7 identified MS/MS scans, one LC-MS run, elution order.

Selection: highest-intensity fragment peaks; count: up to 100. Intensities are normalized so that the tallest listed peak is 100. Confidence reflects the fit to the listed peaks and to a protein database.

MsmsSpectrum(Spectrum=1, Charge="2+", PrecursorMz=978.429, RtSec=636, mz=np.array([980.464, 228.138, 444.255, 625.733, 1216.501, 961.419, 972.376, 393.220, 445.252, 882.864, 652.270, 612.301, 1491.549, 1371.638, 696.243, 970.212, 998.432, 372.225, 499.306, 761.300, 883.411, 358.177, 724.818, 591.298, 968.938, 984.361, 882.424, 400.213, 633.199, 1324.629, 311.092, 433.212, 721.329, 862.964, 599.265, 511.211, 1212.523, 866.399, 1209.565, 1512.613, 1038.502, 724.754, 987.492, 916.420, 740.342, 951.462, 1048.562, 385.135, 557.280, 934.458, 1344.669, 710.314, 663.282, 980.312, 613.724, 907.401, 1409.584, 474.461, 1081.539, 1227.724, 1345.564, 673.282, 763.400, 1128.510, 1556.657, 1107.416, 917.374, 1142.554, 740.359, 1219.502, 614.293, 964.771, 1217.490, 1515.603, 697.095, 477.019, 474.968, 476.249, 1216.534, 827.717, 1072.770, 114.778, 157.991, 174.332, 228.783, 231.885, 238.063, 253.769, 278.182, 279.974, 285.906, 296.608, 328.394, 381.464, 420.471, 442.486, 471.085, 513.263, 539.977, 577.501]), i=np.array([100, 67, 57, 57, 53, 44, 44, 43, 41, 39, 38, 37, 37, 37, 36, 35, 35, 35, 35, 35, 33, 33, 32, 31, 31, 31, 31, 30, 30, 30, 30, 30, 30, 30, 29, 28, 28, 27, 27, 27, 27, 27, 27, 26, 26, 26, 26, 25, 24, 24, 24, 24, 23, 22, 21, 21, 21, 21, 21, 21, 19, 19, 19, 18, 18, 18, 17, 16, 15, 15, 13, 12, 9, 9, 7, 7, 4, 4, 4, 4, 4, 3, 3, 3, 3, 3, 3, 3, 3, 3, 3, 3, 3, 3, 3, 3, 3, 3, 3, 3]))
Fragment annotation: 444.255 [y(4)]; 1216.501 [y(10)]; 882.864 [b(16)-NH3++]; 612.301 [b(6)]; 372.225 [a(4)]; 400.213 [b(4)]; 1512.613 [b(13)]; 934.458 [b(9)]; 907.401 [y(15)++]; 1556.657 [y(13)]; 740.359 [b(7)]
Best candidate: AAKEPDQPPC(+57.02)C(+57.02)EEPTAR
Match confidence: 0.90
Modifications: carbamidomethylation on C10 and carbamidomethylation on C11
Bonds covered: 6 of 16
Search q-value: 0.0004
Order not fixed by the main ion series: K3-E4, P5-D6, C10-E13, P14-R17

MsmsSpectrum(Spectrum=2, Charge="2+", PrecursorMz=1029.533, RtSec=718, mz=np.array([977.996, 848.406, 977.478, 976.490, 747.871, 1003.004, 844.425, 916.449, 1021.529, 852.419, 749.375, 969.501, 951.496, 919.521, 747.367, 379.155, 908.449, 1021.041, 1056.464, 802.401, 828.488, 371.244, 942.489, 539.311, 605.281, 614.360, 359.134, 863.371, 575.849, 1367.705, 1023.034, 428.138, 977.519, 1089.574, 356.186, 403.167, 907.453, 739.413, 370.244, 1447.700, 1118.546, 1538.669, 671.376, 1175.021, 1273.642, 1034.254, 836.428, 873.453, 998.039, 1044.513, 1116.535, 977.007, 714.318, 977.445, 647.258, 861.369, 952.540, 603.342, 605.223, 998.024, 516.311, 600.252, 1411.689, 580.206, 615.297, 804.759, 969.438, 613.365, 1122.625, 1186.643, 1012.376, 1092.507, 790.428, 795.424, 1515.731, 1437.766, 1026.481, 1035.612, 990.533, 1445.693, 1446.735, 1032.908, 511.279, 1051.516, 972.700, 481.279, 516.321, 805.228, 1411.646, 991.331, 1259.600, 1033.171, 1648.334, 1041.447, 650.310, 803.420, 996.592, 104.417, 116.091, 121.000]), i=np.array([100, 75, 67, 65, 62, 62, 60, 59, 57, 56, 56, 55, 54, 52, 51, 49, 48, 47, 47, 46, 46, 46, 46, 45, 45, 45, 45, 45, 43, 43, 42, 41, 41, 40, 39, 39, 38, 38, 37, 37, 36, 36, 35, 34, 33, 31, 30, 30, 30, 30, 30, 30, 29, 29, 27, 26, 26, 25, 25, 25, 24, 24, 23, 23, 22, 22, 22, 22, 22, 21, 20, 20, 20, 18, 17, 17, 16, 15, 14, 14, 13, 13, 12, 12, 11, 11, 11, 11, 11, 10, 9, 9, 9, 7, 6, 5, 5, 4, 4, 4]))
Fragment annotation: 916.449 [y(16)++]; 852.419 [y(15)++]; 969.501 [b(9)]; 951.496 [b(9)-H2O]; 1021.041 [parent-NH3++]; 828.488 [y(7)]; 539.311 [b(5)-H2O]; 1089.574 [y(9)]; 907.453 [y(16)-H2O++]; 370.244 [y(3)-H2O]; 671.376 [b(6)]; 1273.642 [y(11)]; 1116.535 [b(10)]; 516.311 [y(4)]; 613.365 [y(5)]; 1122.625 [y(10)-CH4SO]; 1186.643 [y(10)]; 1445.693 [b(13)]
Best candidate: LLQTTNNSPM(+15.99)NSKPQQIK
Match confidence: 0.98
Modifications: oxidation on M10
Bonds covered: 10 of 17
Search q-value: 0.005
Protein match: GTP-binding protein 1 (Gtpbp1, O08582)
Taxon: Mus musculus
Order not fixed by the main ion series: T4-N6, S12-K13, Q15-K18

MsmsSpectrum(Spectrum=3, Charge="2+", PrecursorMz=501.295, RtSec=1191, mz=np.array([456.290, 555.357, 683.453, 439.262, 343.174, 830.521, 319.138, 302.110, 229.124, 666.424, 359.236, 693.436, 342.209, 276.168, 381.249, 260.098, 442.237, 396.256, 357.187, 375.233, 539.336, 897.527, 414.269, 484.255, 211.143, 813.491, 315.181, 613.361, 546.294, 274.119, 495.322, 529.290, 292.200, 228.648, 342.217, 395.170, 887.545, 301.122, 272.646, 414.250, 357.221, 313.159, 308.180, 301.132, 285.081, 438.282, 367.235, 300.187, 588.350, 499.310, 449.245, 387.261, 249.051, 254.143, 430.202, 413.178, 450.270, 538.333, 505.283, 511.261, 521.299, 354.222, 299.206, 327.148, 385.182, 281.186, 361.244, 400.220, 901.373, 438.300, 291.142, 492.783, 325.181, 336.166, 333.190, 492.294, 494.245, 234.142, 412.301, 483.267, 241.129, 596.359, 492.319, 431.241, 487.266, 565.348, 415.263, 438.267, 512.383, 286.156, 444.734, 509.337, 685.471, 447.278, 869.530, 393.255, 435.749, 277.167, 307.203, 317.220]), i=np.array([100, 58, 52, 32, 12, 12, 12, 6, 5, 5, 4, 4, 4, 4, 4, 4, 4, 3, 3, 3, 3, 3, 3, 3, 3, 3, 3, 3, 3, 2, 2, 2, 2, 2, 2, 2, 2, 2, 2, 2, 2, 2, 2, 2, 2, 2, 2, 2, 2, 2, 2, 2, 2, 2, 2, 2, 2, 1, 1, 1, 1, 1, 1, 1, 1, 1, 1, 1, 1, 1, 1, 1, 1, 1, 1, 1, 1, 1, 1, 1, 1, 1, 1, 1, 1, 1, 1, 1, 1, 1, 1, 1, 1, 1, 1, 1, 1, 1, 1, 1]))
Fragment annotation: 456.290 [y(4)]; 555.357 [y(5)]; 683.453 [y(6)]; 439.262 [y(4)-NH3]; 830.521 [y(7)]; 319.138 [b(3)]; 302.110 [b(3)-NH3]; 229.124 [y(2)-NH3]; 666.424 [y(6)-NH3]; 359.236 [y(3)]; 276.168 [int. FK]; 381.249 [int. VPLA]; 211.143 [int. PL]; 813.491 [y(7)-NH3]; 546.294 [b(5)]; 228.648 [y(4)++]; 342.217 [y(3)-NH3]; 887.545 [y(8)]; 301.132 [b(3)-H2O]; 438.282 [y(4)-H2O]; 430.202 [b(4)-NH3]; 538.333 [y(5)-NH3]; 291.142 [a(3)]; 492.783 [parent-NH3++]; 333.190 [int. GFK]; 492.294 [parent-H2O++]
Best candidate: NGFKVPLAR
Match confidence: 0.99
Modifications: none
Bonds covered: 6 of 8
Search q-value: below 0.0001
Protein match: Myeloperoxidase (Mpo, P11247)
Taxon: Mus musculus
Order not fixed by the main ion series: L7-R9

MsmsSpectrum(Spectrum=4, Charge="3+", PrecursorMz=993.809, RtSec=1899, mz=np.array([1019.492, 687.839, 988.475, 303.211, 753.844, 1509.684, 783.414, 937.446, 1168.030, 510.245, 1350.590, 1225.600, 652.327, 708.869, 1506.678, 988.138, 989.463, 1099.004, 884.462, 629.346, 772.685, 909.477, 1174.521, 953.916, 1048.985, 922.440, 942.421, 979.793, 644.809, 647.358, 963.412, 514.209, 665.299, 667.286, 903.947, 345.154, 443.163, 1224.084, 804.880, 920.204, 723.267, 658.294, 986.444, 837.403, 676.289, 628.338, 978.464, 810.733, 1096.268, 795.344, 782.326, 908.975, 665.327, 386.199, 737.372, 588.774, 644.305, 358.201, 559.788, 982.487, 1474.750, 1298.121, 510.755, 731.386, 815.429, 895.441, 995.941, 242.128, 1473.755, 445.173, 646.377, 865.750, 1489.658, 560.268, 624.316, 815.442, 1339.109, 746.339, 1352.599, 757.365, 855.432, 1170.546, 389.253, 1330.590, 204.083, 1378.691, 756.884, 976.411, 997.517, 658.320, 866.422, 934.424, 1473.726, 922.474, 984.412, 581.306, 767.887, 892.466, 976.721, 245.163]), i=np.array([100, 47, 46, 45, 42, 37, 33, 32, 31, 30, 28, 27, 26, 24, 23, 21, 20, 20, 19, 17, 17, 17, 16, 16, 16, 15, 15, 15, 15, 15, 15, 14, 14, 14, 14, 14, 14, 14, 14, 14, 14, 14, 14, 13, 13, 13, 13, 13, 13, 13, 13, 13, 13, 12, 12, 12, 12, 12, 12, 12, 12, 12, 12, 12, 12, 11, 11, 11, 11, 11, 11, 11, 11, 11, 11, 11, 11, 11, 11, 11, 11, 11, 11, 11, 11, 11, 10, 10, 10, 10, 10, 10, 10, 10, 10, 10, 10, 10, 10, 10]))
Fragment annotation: 1019.492 [y(9)]; 687.839 [b(13)++]; 988.475 [parent-NH3+++ iso1]; 303.211 [y(2)]; 753.844 [y(14)++]; 783.414 [b(7)]; 510.245 [y(9)++]; 1350.590 [y(12)]; 652.327 [b(12)++]; 1506.678 [y(14)]; 988.138 [parent-NH3+++]; 1099.004 [y(21)++]; 884.462 [b(8)]; 922.440 [y(8)]; 665.299 [y(5)]; 667.286 [y(12)-NH3++]; 1224.084 [y(23)++]; 628.338 [b(6)-H2O]; 386.199 [b(4)]; 737.372 [b(14)++]; 559.788 [b(10)++]; 1474.750 [b(14) iso1]; 815.429 [b(16)++]; 895.441 [b(17)++]; 1473.755 [b(14)]; 1489.658 [y(14)-NH3]; 1339.109 [b(26)++]; 757.365 [b(15)-NH3++]; 1330.590 [b(26)-NH3++]; 756.884 [b(15)-H2O++]
Best candidate: GLNTFLHTSFANAVGVC(+57.02)GNPSGLC(+57.02)SDKR
Match confidence: 0.99
Modifications: carbamidomethylation on C17 and carbamidomethylation on C24
Bonds covered: 14 of 27
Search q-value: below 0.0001
Protein match: Eosinophil cationic protein 1 (Ear1, P97426)
Taxon: Mus musculus
Order not fixed by the main ion series: G1-T4, L6-H7, S9-F10, A11-N12, G15-V16, G18-N19, S21-L23, C24-D26, K27-R28

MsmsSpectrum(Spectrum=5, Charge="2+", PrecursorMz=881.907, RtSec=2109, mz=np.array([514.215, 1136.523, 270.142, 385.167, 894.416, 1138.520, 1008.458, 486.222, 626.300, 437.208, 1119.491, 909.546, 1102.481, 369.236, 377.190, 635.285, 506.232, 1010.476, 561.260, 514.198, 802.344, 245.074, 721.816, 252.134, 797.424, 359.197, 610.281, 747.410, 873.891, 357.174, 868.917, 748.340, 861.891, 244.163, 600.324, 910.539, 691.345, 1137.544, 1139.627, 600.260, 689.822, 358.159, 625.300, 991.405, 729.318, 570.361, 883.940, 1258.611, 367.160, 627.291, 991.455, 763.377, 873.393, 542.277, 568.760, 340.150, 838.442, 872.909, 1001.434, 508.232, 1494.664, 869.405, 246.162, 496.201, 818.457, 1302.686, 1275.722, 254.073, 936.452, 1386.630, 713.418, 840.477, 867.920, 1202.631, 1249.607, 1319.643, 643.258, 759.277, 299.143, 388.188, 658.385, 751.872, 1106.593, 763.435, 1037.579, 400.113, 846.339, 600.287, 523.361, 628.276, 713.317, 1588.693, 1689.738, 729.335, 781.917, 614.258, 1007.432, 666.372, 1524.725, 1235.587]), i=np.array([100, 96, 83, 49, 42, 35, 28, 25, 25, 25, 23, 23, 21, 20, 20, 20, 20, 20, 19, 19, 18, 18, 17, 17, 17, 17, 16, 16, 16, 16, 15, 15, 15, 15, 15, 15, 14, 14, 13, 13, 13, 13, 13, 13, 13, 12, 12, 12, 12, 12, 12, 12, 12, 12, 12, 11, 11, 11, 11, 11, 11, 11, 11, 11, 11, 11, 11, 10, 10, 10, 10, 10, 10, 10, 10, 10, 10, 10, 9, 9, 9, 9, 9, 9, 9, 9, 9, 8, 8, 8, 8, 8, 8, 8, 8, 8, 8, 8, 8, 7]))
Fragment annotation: 873.891 [parent-NH3++ iso1]; 358.159 [b(3)]; 1258.611 [y(10)-H2O]; 763.377 [y(6)]; 873.393 [parent-NH3++]; 340.150 [b(3)-H2O]; 872.909 [parent-H2O++]; 600.287 [b(5)]; 628.276 [b(11)-NH3++]; 1588.693 [b(13)]; 729.335 [b(6)]
Best candidate: (+42.01)-DLSELERDNTGRC(+57.02)R
Match confidence: 0.90
Modifications: acetylation on the N-terminus and carbamidomethylation on C13
Bonds covered: 5 of 13
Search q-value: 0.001
Protein match: Ribonuclease H2 subunit A (Rnaseh2a, Q9CWY8)
Taxon: Mus musculus
Order not fixed by the main ion series: D1-S3, E4-L5, R7-D8, N9-C13

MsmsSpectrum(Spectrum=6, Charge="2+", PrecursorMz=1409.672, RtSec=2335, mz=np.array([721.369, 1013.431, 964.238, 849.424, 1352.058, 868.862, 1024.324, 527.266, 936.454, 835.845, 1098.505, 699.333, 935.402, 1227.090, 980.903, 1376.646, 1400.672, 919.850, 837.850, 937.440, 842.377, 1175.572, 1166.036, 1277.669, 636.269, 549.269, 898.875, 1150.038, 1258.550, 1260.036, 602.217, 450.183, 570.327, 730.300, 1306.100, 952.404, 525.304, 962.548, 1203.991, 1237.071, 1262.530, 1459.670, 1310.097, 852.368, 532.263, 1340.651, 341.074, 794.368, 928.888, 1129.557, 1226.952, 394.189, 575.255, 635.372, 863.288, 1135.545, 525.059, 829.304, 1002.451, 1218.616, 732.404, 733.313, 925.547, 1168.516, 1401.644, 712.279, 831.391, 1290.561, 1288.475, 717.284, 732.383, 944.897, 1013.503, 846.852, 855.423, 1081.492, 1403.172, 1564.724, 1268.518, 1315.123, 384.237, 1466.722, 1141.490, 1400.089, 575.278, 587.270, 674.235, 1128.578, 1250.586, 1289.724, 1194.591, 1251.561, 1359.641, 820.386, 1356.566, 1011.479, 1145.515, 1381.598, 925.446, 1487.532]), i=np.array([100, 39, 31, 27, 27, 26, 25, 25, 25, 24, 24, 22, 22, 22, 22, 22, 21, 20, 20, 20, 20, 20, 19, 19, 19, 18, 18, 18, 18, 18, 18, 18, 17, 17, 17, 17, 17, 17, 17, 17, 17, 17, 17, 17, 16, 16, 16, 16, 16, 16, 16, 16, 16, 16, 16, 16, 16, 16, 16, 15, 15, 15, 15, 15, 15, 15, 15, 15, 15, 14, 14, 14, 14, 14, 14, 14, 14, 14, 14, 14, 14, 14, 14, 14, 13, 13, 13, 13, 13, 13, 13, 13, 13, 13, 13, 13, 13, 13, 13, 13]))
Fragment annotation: 721.369 [y(6)]; 849.424 [y(7)]; 936.454 [y(8)]; 1098.505 [b(10)]; 1227.090 [y(22)-H2O++]; 1400.672 [parent-H2O++]; 937.440 [b(8)-NH3]; 549.269 [b(5)]; 1135.545 [y(20)++]; 1081.492 [b(10)-NH3]; 1251.561 [y(11)]; 1011.479 [b(9)]
Best candidate: ISFNSYELGSLQVEDEASQPFC(+57.02)AVK
Match confidence: 0.90
Modifications: carbamidomethylation on C22
Bonds covered: 7 of 24
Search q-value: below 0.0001
Protein match: Protein kinase C delta type (Prkcd, P28867)
Taxon: Mus musculus
Order not fixed by the main ion series: I1-S5, Y6-G9, L11-E14, D15-A17, P20-K25

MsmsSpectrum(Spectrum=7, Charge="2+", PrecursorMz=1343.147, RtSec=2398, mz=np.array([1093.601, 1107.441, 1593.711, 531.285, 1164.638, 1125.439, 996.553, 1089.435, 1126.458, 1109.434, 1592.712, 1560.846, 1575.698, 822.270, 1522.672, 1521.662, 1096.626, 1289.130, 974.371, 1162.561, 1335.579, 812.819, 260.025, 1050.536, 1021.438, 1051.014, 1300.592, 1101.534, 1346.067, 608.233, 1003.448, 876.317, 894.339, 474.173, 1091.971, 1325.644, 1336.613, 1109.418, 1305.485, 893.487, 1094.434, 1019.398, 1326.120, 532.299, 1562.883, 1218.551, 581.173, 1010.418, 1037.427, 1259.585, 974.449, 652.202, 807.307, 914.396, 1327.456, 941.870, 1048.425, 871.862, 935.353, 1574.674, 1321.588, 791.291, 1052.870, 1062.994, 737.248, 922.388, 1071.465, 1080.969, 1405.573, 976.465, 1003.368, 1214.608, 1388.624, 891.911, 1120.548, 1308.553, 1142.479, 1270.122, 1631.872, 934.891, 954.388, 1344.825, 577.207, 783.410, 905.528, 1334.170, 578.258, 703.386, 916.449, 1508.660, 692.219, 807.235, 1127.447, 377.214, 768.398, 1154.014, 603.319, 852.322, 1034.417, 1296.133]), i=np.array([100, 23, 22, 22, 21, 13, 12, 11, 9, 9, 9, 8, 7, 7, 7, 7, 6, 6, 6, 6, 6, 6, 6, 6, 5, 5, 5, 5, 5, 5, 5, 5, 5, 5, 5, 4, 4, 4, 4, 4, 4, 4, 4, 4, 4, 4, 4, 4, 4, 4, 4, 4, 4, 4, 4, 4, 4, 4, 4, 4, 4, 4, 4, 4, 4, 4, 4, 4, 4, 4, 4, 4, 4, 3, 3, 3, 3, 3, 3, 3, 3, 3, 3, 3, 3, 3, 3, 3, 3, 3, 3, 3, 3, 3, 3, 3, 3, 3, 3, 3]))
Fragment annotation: 1093.601 [y(11)]; 1107.441 [b(10)-H2O]; 531.285 [y(5)]; 1164.638 [y(12)]; 1125.439 [b(10)]; 996.553 [y(10)]; 1592.712 [b(14)]; 1560.846 [y(15)]; 1575.698 [b(14)-NH3]; 1522.672 [b(13) iso1]; 1521.662 [b(13)]; 1335.579 [b(12)]; 652.202 [b(5)]; 935.353 [b(8)-H2O]; 1574.674 [b(14)-H2O]; 1631.872 [y(16)]; 1334.170 [parent-H2O++]; 703.386 [y(7)]; 377.214 [y(3)]; 852.322 [b(7)]
Best candidate: DFC(+57.02)NDLSTTAPLWAPPPVTAPGTTR
Match confidence: 0.90
Modifications: carbamidomethylation on C3
Bonds covered: 11 of 24
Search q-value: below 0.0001
Protein match: CD177 antigen (Cd177, Q8R2S8)
Taxon: Mus musculus
Order not fixed by the main ion series: D1-D5, L6-S7, P11-L12, P16-V18, T19-A20, P21-G22, T23-R25

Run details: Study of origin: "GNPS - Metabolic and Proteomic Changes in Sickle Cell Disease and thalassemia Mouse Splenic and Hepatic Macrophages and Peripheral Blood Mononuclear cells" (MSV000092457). The sample material stems from Mus musculus. Protease used: trypsin. Instrument of acquisition: timsTOF Pro 2.